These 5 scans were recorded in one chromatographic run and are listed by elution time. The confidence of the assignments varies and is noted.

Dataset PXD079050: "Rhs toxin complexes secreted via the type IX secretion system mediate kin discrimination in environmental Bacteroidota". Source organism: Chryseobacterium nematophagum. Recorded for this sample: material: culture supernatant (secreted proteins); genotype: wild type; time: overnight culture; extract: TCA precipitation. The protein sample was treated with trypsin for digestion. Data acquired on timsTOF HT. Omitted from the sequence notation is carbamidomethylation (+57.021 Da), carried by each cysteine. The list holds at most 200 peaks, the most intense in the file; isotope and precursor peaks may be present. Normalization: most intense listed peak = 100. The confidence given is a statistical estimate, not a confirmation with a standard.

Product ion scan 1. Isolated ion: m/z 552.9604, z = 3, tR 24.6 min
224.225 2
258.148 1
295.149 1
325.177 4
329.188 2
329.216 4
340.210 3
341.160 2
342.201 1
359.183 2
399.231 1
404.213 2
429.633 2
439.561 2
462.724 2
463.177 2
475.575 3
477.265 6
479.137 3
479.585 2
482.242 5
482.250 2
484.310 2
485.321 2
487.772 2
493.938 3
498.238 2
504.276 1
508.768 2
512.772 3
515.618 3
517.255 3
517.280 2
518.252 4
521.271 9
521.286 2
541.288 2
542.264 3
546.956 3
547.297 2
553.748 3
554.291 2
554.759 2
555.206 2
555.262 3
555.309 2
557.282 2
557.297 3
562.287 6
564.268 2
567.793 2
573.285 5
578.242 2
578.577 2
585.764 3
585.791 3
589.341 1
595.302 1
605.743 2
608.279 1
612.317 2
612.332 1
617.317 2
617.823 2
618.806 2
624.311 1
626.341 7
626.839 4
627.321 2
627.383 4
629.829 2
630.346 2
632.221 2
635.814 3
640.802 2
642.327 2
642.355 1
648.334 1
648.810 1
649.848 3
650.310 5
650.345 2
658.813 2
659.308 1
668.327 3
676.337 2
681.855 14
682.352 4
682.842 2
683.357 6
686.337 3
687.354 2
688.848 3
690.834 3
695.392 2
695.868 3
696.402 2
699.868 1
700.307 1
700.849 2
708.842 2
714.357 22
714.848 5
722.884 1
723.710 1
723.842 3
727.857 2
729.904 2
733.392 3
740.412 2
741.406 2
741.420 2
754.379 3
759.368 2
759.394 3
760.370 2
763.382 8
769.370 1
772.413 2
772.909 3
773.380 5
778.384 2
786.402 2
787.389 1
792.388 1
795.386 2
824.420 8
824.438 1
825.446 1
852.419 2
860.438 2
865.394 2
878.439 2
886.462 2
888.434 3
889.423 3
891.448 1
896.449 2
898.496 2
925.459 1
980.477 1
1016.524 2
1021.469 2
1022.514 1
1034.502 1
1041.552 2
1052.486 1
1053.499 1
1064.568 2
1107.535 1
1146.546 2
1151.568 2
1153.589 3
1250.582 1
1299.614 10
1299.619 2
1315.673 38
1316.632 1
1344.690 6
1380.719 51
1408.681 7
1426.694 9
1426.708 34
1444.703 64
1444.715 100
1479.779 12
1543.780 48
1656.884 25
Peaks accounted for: {"342.201": "b(3)", "399.231": "b(4)", "482.242": "y(12) 3+", "508.768": "y(8) 2+", "521.271": "y(4)", "541.288": "y(9)-CH4SO 2+", "546.956": "precursor-H2O 3+", "573.285": "y(9) 2+", "624.311": "b(11)-NH3 2+", "629.829": "y(10) 2+", "714.357": "y(12)-NH3 2+", "759.394": "y(6)", "763.382": "y(13)-H2O 2+", "888.434": "y(7)", "898.496": "b(8)", "1016.524": "y(8)", "1315.673": "y(11)", "1380.719": "y(12)-CH4SO", "1426.694": "y(12)-H2O", "1444.715": "y(12)", "1479.779": "y(13)-CH4SO", "1543.780": "y(13)"}
Top hit: LVEGIEKETHQVM[Oxidation]K, probability 99%
Modifications: oxidation on M13 | Precursor error: +2.5 ppm | Organism: Chryseobacterium nematophagum | Precursor neutral mass: 1655.859 Da

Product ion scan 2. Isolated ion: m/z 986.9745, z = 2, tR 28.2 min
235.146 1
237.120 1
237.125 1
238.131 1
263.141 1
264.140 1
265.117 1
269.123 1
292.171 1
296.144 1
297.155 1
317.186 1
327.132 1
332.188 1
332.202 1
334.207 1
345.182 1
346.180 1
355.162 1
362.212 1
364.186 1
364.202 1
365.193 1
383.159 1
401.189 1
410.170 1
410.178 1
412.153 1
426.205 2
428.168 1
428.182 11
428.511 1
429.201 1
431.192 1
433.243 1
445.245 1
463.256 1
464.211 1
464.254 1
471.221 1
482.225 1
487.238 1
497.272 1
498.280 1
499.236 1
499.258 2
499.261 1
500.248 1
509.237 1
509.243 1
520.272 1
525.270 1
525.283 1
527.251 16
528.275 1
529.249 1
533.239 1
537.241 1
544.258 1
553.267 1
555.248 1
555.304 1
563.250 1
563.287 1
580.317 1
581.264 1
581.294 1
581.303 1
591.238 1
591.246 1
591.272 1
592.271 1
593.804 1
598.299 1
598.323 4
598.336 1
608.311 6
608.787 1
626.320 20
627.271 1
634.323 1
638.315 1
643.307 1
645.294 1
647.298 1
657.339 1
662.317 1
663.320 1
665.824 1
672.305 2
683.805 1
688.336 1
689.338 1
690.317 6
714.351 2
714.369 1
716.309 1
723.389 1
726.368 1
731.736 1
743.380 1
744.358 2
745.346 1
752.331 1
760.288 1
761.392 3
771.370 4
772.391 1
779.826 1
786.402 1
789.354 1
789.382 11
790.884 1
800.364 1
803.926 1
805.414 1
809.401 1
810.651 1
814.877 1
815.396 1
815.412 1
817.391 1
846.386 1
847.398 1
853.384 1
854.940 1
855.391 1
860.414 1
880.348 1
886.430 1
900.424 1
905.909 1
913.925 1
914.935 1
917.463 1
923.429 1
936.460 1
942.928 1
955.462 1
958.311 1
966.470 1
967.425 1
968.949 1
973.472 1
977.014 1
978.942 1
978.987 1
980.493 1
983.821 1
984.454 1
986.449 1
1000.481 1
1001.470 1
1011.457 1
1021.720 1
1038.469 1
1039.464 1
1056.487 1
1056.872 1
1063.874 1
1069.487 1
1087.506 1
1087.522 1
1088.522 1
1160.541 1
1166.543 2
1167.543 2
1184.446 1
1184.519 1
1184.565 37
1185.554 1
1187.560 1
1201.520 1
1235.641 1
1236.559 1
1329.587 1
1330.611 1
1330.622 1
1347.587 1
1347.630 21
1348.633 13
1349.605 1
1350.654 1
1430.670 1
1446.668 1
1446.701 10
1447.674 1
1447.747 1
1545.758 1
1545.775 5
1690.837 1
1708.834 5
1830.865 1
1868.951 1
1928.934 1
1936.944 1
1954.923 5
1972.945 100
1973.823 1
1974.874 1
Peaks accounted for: {"235.146": "int YV-CO", "237.125": "a(2)", "263.141": "int YV", "265.117": "b(2)", "269.123": "int PNG", "327.132": "int YY", "332.188": "y(3)", "410.170": "b(3)-H2O", "426.205": "int YYV", "428.182": "b(3)", "433.243": "y(4)", "471.221": "int PNGTT", "487.238": "y(10) 2+", "499.258": "a(4)", "509.237": "b(4)-H2O", "520.272": "y(5)", "525.270": "int YYVV", "527.251": "b(4)", "544.258": "y(11) 2+", "598.323": "a(5)", "608.311": "b(5)-H2O", "626.320": "b(5)", "657.339": "y(6)", "714.351": "y(7)", "761.392": "a(6)", "771.370": "b(6)-H2O", "789.382": "b(6)", "815.396": "y(8)", "886.430": "b(7)", "913.925": "b(17) 2+", "936.460": "y(17) 2+", "955.462": "y(10)-H2O", "973.472": "y(10)", "1000.481": "b(8)", "1087.506": "y(11)", "1166.543": "y(12)-H2O", "1167.543": "y(12)-H2O isotope", "1184.565": "y(12)", "1330.611": "y(13)-NH3", "1347.630": "y(13)", "1348.633": "y(13) isotope", "1446.701": "y(14)", "1545.758": "y(15)", "1690.837": "y(16)-H2O", "1708.834": "y(16)", "1972.945": "precursor"}
Top hit: TYYVVYPNGTTGHSTNAK, probability 99%
Modifications: none | Precursor error: +0.9 ppm | Organism: Chryseobacterium nematophagum | Precursor neutral mass: 1971.934 Da

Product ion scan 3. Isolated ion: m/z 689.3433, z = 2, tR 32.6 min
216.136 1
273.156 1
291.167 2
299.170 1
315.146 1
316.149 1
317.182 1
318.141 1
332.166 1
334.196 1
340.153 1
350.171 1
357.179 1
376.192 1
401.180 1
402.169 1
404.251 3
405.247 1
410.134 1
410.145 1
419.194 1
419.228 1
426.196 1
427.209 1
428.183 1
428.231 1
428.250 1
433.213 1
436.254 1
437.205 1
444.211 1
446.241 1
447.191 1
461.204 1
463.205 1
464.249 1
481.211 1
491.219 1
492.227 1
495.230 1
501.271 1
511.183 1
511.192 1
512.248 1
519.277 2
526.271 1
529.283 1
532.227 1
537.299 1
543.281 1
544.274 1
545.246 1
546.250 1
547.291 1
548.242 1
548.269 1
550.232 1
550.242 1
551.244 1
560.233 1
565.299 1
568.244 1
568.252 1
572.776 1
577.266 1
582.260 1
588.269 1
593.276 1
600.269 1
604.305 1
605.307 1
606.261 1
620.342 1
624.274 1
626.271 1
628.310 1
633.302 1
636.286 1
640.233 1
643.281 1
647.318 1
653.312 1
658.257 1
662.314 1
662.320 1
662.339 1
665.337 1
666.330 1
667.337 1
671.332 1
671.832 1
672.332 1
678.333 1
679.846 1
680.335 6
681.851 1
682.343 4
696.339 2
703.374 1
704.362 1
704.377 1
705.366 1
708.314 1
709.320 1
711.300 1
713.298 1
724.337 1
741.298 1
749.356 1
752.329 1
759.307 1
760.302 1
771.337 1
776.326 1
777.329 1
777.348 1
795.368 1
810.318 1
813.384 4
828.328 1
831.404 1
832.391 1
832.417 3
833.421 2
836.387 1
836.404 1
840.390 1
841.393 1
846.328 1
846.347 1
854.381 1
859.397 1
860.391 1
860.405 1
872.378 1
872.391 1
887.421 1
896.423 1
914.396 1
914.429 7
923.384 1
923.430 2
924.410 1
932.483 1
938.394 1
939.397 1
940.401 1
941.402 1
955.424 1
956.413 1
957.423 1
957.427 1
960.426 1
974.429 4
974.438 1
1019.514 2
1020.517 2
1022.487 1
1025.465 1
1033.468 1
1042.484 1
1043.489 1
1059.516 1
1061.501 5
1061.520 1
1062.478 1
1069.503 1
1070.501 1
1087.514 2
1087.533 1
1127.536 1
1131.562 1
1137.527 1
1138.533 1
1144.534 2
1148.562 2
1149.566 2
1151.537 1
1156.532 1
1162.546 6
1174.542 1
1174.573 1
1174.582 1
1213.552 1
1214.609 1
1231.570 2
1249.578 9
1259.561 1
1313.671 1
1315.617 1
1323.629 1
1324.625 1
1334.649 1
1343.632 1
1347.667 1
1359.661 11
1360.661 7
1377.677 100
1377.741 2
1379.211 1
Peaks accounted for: {"216.136": "b(2)", "273.156": "y(3)-H2O", "291.167": "y(3)", "299.170": "b(3)-H2O", "316.149": "int DLS", "317.182": "b(3)", "350.171": "int TFT", "404.251": "y(4)", "436.254": "a(4)", "437.205": "int STFT", "446.241": "b(4)-H2O", "464.249": "b(4)", "481.211": "int TFTM", "501.271": "y(5)-H2O", "511.183": "int TMYD", "519.277": "y(5)", "537.299": "a(5)", "547.291": "b(5)-H2O", "548.269": "b(5)-NH3", "565.299": "b(5)", "572.776": "y(10)-H2O 2+", "678.333": "b(6)-H2O", "680.335": "precursor-H2O 2+", "682.343": "y(6)", "696.339": "b(6)", "795.368": "y(7)-H2O", "813.384": "y(7)", "831.404": "a(7)", "859.397": "b(7)", "860.405": "b(7) isotope", "896.423": "y(8)-H2O", "914.429": "y(8)", "956.413": "b(8)-H2O", "957.423": "b(8)-H2O isotope", "974.429": "b(8)", "1059.516": "a(9)", "1061.501": "y(9)", "1069.503": "b(9)-H2O", "1070.501": "b(9)-H2O isotope", "1087.514": "b(9)", "1144.534": "y(10)-H2O", "1156.532": "b(10)-H2O", "1162.546": "y(10)", "1174.542": "b(10)", "1213.552": "b(11)-H2O", "1231.570": "b(11)", "1249.578": "y(11)", "1377.677": "precursor"}
Top hit: KSTFTMYDLSGK, probability 99%
Modifications: none | Precursor error: +5.4 ppm | Precursor neutral mass: 1376.672 Da
Further peaks fit a co-eluting peptide: NIESVEVIDGSGR [z=2] - b(3) 357.179, y(4) 376.192, b(4) 444.211, y(5) 491.219, b(5) 543.281, y(6) 604.305, y(7) 703.374, y(8) 832.417

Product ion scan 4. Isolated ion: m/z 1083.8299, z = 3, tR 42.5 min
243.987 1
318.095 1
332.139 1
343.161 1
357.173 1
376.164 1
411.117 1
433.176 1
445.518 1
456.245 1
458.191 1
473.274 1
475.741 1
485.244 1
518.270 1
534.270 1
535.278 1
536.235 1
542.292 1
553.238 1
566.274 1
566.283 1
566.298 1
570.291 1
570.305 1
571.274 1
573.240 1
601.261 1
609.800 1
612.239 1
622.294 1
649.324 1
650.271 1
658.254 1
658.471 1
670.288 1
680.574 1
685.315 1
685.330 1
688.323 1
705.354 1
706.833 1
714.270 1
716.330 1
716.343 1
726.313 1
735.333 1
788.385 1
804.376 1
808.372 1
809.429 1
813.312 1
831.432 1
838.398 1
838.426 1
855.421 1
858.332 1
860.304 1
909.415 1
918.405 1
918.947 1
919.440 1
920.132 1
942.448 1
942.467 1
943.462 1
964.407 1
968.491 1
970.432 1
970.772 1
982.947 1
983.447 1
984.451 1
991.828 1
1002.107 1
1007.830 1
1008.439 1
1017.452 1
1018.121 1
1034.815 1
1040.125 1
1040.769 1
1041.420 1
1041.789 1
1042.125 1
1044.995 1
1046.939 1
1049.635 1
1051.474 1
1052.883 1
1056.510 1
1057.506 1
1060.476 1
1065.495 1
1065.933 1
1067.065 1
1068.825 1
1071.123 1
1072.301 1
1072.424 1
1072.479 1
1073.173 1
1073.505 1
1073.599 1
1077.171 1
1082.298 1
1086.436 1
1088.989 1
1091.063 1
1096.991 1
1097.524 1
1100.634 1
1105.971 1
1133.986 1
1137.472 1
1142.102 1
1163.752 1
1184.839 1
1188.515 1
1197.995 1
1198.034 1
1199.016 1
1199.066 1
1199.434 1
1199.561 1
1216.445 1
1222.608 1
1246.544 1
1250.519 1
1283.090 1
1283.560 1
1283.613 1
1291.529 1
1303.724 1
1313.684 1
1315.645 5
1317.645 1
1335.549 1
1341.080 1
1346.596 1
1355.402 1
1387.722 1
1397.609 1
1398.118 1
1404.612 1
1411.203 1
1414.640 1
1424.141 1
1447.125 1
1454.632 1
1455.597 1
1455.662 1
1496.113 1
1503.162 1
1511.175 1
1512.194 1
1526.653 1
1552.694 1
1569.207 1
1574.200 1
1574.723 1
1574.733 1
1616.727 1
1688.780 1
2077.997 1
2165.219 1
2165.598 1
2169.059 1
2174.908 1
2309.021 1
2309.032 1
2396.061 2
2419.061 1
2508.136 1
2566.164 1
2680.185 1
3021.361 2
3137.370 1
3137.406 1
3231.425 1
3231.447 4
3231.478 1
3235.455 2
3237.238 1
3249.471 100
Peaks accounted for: {"456.245": "b(4)", "475.741": "y(8)-H2O 2+", "534.270": "y(4)", "542.292": "a(5)", "566.283": "y(9) 2+", "570.291": "b(5)", "609.800": "y(10) 2+", "649.324": "y(11)-H2O 2+", "685.315": "b(6)", "706.833": "y(12)-H2O 2+", "831.432": "y(7)", "838.398": "b(8)-NH3", "855.421": "b(8)", "909.415": "y(16)-H2O 2+", "918.405": "y(16) 2+", "942.448": "b(9)", "968.491": "y(8)", "982.947": "y(17) 2+", "983.447": "y(17) 2+ isotope", "1096.991": "y(19) 2+", "1198.034": "y(21) 2+", "1283.090": "y(23) 2+", "1315.645": "y(11)", "1397.609": "y(25) 2+", "1398.118": "y(25) 2+ isotope", "1414.640": "b(13)", "1454.632": "y(26) 2+", "1511.175": "y(27) 2+", "1574.723": "y(14)", "1688.780": "y(15)", "2077.997": "y(18)", "2419.061": "b(22)", "2508.136": "y(22)", "2680.185": "y(24)", "3021.361": "y(27)", "3249.471": "precursor"}
Top hit: IDLNNDGISDDLEFNGSDPSYHPSISYHK, probability 60%
Precursor neutral mass: 3248.468 Da

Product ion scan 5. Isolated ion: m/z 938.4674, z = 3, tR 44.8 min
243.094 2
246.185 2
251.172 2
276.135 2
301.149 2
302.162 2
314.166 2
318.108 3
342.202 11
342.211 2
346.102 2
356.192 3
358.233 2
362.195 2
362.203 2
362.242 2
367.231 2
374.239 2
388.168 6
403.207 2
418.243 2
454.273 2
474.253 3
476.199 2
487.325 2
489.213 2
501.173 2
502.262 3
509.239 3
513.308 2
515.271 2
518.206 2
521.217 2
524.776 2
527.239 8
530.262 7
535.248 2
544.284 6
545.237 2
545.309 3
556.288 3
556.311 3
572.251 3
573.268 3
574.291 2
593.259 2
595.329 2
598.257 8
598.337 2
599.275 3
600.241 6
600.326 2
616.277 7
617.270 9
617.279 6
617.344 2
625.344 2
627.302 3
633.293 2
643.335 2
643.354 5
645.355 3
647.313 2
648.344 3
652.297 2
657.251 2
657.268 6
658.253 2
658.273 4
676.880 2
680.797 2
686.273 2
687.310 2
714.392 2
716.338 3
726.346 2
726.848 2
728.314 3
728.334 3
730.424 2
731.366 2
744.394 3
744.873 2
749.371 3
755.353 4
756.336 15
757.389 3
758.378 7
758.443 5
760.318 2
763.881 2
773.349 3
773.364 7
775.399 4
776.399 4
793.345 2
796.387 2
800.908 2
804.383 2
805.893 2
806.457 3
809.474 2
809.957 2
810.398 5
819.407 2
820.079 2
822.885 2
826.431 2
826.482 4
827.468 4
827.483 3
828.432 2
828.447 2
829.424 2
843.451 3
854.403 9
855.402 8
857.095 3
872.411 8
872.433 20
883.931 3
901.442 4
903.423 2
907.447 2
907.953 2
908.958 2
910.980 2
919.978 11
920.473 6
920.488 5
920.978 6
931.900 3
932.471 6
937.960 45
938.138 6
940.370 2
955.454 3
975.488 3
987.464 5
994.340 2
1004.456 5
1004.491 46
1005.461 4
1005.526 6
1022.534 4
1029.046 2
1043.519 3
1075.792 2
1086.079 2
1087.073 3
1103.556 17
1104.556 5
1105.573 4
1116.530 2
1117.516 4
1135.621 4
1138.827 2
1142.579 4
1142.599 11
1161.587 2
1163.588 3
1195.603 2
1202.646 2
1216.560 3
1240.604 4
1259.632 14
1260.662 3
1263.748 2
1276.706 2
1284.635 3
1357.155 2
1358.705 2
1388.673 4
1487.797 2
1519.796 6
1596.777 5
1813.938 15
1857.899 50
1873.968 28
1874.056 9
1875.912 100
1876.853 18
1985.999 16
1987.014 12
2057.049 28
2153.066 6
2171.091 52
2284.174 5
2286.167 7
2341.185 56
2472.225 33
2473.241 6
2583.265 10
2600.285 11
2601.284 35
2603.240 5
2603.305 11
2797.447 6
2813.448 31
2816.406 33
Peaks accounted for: {"342.202": "b(3)", "356.192": "int GINA", "530.262": "b(5)", "625.344": "b(6)-H2O", "643.354": "b(6)", "757.389": "b(7)", "806.457": "y(7)", "828.432": "b(8)", "910.980": "y(16)-H2O 2+", "919.978": "y(16) 2+", "920.473": "y(16) 2+ isotope", "920.978": "y(16) 2+ 2nd isotope", "932.471": "precursor-H2O 3+", "975.488": "b(9)", "1004.491": "b(18) 2+", "1005.526": "y(9)-NH3", "1022.534": "y(9)", "1135.621": "y(10)", "1142.599": "y(20) 2+", "1240.604": "b(12)-H2O", "1875.912": "b(17)-NH3", "1985.999": "y(17)", "1987.014": "y(17) isotope", "2057.049": "y(18)", "2153.066": "y(19)-H2O", "2171.091": "y(19)", "2284.174": "y(20)", "2341.185": "y(21)", "2472.225": "y(22)", "2473.241": "y(22) isotope", "2583.265": "y(23)-H2O", "2601.284": "y(23)"}
Top hit: LVEMGINAFPADEYKITDTTESIKK, probability 90%
Modifications: none | Precursor error: -14.2 ppm | Organism: Chryseobacterium nematophagum | Precursor neutral mass: 2812.380 Da